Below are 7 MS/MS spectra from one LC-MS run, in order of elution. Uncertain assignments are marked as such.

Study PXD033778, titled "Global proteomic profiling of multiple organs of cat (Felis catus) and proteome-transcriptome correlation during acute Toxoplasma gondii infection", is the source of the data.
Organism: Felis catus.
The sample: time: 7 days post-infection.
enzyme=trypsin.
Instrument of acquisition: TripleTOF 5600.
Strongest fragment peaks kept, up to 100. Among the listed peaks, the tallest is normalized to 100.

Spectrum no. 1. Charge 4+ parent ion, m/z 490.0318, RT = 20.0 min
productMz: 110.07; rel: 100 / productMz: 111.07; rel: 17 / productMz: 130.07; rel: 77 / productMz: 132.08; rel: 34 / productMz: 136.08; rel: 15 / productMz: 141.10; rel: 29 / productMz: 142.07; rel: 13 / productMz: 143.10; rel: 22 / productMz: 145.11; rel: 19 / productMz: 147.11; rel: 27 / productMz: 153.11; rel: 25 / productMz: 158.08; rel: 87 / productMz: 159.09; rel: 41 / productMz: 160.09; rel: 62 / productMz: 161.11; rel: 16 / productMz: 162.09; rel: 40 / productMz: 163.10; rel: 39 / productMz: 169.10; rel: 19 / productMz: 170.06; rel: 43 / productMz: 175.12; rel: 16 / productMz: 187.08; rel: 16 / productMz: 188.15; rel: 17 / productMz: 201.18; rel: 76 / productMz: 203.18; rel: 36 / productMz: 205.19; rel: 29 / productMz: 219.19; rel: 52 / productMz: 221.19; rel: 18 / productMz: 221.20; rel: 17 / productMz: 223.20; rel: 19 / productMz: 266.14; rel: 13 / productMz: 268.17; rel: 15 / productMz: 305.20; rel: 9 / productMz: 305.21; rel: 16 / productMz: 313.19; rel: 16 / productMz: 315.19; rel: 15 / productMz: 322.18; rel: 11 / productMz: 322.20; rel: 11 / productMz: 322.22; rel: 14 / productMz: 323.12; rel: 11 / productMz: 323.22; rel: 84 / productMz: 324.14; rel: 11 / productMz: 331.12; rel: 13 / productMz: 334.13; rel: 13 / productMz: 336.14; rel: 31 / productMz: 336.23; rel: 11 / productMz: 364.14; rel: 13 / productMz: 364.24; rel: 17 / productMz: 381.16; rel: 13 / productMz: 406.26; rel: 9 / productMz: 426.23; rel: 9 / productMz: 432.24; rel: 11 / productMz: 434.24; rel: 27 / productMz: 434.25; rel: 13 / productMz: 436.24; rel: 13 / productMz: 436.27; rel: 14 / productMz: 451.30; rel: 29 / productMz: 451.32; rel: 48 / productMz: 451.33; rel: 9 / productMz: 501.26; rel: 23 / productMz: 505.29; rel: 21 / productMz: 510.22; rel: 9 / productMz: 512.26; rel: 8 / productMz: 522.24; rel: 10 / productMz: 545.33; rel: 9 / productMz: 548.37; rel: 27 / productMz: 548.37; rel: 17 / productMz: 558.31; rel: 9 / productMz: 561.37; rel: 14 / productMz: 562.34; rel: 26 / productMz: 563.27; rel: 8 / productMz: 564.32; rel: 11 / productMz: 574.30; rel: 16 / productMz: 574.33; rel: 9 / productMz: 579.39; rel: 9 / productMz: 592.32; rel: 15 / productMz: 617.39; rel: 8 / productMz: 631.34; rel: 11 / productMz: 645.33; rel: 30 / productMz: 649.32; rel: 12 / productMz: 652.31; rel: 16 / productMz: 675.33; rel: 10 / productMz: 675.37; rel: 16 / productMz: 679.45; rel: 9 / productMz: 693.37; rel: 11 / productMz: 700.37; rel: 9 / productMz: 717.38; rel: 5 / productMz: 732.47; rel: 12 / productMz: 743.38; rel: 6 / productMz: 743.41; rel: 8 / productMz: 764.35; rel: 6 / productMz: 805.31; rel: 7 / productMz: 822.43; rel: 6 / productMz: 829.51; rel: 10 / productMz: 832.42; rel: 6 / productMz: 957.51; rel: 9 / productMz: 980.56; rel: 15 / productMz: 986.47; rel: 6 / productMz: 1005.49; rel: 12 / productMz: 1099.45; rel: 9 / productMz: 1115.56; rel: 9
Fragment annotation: 451.32 is y1; 548.37 is y2; 829.51 is y5; 434.25 is b1; 505.29 is b2; 592.32 is b3; 693.37 is b4; 617.39 is y3-H2O; 675.37 is b4-H2O; 406.26 is a1; 305.21 is intact tag
Proposed peptide: [iTRAQ8plex]-EASTPPAVAPPSPK[iTRAQ8plex]
Confidence in the match: probable, 90%
Chemical formula: C74[13C]14H145N21[15N]2O26; Observed mass: 1956.098 Da

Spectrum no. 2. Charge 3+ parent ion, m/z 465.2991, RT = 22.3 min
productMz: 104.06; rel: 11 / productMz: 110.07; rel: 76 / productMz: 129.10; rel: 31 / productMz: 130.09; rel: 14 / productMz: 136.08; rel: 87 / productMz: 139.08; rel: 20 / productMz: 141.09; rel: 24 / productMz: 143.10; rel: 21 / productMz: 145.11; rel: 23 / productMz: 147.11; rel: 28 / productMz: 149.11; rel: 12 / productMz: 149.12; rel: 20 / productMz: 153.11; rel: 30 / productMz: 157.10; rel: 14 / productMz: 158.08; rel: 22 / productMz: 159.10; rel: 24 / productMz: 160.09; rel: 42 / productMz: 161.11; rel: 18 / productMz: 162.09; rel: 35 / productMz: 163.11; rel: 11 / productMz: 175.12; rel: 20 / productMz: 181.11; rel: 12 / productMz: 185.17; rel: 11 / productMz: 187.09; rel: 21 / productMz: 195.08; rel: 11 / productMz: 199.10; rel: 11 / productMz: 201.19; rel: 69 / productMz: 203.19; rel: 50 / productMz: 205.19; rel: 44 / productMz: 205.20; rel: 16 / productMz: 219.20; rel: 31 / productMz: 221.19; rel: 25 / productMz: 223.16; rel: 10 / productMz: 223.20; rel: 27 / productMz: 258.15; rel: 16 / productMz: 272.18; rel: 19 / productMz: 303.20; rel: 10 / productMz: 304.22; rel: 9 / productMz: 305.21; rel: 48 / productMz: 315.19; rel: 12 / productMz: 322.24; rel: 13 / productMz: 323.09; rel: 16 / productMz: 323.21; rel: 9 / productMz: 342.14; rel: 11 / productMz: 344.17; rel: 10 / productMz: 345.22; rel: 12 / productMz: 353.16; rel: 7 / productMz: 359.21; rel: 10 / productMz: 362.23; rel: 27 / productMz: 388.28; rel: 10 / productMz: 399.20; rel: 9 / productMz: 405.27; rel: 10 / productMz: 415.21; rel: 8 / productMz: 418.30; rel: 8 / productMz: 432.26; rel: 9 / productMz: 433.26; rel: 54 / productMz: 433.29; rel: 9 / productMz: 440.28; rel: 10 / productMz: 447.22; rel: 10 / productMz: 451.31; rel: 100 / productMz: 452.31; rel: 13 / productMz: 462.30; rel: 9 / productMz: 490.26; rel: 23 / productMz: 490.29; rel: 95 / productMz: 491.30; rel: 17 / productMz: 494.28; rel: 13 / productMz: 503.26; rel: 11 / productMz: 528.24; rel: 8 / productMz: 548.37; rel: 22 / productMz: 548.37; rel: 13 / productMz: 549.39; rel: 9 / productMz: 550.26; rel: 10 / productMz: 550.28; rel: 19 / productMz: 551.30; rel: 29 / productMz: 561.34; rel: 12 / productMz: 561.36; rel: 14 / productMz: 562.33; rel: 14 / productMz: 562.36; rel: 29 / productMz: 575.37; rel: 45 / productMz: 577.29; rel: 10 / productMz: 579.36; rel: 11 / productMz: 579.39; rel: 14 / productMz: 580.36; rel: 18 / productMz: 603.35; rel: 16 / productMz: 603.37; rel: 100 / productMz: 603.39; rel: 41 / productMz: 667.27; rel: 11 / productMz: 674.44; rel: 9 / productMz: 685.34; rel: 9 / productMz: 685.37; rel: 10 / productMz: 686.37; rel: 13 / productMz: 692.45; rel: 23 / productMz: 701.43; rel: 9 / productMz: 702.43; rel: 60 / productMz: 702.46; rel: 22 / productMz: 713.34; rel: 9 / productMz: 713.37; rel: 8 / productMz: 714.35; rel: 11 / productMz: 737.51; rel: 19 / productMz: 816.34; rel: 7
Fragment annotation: 451.31 is y1; 579.36 is y2; 692.45 is y3; 433.26 is b1; 490.29 is b2; 603.37 is b3; 702.43 is b4; 561.36 is y2-H2O; 674.44 is y3-H2O; 405.27 is a1; 462.30 is a2; 575.37 is a3; 305.21 is intact tag
Proposed peptide: [iTRAQ8plex]-QGLVIQK[iTRAQ8plex]
Confidence in the match: probable, 85%
Chemical formula: C49[13C]14H112N16[15N]2O16; Observed mass: 1392.875 Da

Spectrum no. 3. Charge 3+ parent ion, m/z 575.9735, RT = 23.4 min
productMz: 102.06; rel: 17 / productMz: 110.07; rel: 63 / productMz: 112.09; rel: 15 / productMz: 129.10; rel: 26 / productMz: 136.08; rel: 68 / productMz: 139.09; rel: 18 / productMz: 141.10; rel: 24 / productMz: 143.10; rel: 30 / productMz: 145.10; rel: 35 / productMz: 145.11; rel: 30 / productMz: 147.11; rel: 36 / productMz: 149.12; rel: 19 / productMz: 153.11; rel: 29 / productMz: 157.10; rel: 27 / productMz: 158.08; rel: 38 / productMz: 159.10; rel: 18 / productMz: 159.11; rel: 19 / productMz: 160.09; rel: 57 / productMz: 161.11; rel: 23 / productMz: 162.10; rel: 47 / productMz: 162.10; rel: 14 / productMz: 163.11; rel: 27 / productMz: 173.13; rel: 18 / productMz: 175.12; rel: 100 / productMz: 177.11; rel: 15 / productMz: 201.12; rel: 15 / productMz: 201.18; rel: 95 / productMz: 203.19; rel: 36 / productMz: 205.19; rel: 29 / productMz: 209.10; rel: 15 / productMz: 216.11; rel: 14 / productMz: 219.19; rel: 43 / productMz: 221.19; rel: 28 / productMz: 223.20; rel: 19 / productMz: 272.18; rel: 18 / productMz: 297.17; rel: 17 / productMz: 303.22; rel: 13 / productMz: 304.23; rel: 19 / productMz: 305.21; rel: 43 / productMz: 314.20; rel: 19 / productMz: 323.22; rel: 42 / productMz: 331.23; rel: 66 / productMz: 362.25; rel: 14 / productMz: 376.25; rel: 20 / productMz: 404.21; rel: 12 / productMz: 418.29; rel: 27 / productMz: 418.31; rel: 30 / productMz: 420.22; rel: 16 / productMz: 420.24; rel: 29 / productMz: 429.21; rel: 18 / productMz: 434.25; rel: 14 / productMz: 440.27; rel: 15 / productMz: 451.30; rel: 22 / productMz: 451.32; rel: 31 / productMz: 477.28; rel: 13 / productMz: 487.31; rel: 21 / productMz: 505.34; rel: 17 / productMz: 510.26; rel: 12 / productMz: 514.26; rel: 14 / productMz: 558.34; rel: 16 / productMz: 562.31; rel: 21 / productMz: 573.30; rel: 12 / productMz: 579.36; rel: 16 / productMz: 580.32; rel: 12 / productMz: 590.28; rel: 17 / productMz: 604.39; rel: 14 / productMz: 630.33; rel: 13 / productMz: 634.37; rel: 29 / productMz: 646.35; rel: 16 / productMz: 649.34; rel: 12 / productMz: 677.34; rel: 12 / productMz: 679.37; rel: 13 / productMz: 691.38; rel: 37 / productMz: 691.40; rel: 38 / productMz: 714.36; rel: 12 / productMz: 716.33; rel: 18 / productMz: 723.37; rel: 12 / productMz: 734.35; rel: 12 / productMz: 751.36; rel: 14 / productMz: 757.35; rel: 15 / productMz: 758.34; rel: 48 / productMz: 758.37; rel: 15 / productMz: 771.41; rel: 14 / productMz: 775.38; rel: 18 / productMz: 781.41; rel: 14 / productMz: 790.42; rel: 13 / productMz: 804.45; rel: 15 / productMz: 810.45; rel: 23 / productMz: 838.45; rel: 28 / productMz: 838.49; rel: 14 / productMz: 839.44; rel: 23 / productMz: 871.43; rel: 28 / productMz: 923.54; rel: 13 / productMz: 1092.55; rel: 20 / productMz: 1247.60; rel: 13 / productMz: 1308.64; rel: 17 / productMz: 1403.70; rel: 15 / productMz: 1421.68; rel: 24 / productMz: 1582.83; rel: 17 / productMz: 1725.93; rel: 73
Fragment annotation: 175.12 is y1; 331.23 is y2; 775.38 is y6; 1092.55 is y9; 1308.64 is y11; 505.34 is b2; 634.37 is b3; 691.40 is b4; 838.45 is b5; 429.21 is y3-NH3; 758.34 is y6-NH3; 871.43 is y7-NH3; 487.31 is b2-H2O; 1725.93 is prec; 102.06 is immonium E; 112.09 is immonium R-NH3
Proposed peptide: [iTRAQ8plex]-LSEGFISQNDRR
Confidence in the match: likely, 80%
Observed mass: 1724.899 Da

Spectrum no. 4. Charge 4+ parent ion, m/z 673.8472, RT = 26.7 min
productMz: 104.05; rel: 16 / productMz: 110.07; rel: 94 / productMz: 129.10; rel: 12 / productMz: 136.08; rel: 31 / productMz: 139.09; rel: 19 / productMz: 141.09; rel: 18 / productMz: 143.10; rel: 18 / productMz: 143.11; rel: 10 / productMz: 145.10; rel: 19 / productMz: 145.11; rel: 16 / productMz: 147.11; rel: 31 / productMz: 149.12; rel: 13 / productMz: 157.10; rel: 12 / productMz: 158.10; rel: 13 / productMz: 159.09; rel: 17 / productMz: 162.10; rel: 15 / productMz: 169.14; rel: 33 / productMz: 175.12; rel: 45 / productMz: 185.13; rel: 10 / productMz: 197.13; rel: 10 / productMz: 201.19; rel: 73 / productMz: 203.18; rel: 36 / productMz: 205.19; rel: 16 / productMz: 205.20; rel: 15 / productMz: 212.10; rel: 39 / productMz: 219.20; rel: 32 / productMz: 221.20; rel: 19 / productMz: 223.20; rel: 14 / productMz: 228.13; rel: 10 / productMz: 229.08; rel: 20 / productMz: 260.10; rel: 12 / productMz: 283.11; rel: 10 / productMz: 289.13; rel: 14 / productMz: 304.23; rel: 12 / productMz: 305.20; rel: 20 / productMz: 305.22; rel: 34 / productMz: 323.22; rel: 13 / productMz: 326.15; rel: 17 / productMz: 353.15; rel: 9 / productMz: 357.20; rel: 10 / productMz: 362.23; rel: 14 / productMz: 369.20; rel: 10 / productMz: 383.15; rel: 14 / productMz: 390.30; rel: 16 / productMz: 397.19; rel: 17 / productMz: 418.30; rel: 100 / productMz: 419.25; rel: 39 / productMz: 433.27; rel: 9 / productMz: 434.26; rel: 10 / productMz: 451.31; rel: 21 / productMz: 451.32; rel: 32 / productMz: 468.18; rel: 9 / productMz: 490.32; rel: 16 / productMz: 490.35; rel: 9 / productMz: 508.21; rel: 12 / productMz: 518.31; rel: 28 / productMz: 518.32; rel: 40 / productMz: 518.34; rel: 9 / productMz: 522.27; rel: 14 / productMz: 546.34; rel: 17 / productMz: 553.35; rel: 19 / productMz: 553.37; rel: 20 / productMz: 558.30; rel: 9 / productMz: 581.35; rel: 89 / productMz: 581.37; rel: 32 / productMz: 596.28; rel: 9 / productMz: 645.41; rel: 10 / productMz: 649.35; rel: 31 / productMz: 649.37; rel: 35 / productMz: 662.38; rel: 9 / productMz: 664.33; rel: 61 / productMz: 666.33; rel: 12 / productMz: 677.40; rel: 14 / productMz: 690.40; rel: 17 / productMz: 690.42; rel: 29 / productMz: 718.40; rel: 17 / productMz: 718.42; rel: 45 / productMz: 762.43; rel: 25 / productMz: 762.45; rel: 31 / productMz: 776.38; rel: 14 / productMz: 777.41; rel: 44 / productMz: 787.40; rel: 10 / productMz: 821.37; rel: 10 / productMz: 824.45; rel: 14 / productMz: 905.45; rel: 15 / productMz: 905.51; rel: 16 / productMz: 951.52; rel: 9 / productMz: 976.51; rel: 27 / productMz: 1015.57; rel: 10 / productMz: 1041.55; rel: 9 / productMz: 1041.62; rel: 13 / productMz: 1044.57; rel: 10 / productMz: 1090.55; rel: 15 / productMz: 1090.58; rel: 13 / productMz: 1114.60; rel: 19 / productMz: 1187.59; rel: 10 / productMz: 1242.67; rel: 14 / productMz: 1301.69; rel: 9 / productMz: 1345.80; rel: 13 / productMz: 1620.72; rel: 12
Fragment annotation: -
Proposed peptide: no peptide assigned
Observed mass: 2691.360 Da

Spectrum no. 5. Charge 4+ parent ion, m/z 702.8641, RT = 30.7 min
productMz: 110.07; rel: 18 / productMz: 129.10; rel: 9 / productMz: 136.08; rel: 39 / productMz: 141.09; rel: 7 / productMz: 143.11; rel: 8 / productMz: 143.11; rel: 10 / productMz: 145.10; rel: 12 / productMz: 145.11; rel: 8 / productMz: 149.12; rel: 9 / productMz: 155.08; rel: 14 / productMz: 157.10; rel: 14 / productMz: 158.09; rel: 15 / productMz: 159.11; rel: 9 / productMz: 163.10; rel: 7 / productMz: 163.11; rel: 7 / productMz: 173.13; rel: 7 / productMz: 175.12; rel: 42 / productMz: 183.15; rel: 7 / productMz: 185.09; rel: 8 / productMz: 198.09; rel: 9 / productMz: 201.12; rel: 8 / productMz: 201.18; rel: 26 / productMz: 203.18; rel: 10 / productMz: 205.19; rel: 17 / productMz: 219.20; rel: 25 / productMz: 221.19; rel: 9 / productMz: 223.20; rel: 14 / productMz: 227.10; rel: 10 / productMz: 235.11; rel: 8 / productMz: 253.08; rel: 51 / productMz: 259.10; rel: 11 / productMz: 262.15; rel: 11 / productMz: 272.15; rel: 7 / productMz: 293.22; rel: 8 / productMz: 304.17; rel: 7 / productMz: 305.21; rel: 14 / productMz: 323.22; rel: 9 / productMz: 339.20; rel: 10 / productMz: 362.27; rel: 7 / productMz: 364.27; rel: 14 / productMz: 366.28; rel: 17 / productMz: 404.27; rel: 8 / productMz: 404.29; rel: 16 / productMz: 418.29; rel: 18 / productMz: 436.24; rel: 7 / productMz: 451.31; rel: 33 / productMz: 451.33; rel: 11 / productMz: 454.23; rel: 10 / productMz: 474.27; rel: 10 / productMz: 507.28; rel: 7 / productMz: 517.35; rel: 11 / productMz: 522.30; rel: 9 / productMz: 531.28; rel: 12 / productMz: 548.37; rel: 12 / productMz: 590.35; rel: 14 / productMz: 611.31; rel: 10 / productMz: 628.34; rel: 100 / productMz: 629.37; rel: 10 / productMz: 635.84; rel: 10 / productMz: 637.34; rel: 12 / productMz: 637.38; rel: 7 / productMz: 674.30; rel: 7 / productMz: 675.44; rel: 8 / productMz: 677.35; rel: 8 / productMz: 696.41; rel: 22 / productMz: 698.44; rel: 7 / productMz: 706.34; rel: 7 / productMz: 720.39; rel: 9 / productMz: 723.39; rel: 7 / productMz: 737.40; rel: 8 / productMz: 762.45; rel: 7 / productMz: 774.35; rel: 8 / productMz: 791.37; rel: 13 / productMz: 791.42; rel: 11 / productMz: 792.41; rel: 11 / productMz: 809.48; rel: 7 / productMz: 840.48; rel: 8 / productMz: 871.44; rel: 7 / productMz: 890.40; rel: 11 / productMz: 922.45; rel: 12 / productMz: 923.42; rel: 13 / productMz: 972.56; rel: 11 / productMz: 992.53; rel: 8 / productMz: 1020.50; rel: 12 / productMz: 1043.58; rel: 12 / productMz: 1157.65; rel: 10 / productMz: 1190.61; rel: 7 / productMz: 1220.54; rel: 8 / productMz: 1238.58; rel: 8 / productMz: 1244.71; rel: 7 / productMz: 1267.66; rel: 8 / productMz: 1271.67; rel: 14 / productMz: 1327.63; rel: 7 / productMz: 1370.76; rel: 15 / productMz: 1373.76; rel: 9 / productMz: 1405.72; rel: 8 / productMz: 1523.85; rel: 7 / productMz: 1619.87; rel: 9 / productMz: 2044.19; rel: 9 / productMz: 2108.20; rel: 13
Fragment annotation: -
Proposed peptide: unassigned
Observed mass: 2807.427 Da

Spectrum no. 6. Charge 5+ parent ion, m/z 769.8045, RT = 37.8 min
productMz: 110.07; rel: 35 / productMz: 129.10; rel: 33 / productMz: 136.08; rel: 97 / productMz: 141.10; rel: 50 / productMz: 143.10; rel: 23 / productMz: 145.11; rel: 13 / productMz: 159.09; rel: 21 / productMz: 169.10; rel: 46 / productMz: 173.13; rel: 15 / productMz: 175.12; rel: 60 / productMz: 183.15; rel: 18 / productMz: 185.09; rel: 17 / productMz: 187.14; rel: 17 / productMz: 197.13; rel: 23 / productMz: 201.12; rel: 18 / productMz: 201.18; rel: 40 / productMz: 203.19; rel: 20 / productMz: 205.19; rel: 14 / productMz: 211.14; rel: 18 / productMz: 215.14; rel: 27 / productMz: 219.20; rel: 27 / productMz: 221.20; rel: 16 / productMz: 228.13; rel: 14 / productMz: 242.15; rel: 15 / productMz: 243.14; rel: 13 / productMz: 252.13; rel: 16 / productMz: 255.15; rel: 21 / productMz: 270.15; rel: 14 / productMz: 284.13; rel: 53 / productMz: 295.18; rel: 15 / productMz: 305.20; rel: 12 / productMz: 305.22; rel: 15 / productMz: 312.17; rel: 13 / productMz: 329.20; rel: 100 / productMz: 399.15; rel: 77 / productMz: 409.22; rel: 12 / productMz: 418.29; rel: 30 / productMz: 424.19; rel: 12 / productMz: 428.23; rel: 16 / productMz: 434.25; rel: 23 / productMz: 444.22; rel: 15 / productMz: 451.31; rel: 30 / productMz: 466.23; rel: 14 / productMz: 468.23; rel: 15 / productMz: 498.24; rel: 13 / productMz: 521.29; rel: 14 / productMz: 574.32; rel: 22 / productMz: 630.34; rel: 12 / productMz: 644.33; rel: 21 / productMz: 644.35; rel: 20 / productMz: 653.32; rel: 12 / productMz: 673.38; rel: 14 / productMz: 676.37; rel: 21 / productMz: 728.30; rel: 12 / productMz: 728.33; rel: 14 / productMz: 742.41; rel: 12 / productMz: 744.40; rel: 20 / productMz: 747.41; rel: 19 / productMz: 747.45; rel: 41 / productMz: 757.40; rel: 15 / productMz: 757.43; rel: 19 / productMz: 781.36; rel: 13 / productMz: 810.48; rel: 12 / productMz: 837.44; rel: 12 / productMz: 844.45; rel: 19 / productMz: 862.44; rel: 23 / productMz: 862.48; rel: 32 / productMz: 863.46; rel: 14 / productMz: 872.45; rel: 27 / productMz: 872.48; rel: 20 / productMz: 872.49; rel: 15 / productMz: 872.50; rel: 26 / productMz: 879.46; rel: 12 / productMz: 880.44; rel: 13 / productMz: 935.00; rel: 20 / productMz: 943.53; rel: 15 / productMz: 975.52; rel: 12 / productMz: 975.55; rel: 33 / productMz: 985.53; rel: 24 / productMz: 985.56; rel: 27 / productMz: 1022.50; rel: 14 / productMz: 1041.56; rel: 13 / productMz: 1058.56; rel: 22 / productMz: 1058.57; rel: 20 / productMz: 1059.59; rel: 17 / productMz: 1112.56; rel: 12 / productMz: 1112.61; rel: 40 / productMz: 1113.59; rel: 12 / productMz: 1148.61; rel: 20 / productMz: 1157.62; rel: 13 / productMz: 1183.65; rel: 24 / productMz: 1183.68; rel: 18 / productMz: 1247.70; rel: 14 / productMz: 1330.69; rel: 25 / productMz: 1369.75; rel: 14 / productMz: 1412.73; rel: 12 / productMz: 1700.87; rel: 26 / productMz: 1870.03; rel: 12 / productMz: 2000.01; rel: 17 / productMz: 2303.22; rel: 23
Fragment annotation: -
Proposed peptide: unidentified
Observed mass: 3843.986 Da

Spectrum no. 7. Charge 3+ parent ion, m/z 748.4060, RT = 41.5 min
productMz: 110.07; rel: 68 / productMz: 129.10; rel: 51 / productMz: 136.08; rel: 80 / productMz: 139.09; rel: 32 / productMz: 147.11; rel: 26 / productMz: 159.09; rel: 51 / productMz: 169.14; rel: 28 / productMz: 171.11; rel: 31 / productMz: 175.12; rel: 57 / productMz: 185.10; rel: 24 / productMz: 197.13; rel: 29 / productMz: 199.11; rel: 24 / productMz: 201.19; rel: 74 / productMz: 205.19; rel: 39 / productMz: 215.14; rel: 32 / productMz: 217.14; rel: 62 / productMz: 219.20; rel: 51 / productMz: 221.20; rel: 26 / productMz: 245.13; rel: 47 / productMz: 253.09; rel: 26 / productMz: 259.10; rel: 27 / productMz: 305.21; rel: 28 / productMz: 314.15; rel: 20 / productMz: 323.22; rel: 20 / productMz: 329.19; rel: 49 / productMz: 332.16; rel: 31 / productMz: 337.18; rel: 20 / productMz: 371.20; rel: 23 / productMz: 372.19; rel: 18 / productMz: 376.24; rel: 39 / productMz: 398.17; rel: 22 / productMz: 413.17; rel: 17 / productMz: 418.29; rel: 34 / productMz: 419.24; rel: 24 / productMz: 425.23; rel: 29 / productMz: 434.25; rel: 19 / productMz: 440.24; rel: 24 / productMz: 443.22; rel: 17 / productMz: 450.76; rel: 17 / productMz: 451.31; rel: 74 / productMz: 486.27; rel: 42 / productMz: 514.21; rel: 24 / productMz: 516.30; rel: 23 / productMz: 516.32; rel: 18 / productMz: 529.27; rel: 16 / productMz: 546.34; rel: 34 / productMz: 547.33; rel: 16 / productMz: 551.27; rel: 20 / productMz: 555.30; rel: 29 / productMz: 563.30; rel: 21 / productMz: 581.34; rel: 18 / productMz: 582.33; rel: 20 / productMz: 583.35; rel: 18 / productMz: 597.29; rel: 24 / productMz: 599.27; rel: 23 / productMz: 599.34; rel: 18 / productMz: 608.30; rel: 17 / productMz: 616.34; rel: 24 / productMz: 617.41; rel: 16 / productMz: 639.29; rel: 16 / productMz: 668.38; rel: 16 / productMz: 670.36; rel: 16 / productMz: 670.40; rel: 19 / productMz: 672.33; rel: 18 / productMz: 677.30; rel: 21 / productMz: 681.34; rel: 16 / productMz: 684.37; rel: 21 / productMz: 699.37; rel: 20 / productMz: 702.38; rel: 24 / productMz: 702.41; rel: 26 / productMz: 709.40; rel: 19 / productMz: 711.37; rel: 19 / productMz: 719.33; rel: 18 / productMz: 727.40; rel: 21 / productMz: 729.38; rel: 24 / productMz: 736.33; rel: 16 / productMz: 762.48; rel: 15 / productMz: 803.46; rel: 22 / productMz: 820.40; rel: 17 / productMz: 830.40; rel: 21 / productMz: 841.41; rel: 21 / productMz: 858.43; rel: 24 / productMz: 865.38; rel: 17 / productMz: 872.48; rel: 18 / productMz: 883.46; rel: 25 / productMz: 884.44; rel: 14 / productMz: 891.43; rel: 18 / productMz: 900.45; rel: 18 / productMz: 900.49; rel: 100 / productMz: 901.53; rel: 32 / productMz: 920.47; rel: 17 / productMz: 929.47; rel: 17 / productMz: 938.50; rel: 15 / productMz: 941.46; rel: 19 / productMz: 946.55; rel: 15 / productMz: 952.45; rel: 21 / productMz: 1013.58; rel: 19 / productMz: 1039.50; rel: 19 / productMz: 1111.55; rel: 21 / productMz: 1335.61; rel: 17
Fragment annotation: -
Proposed peptide: not identified
Observed mass: 2242.196 Da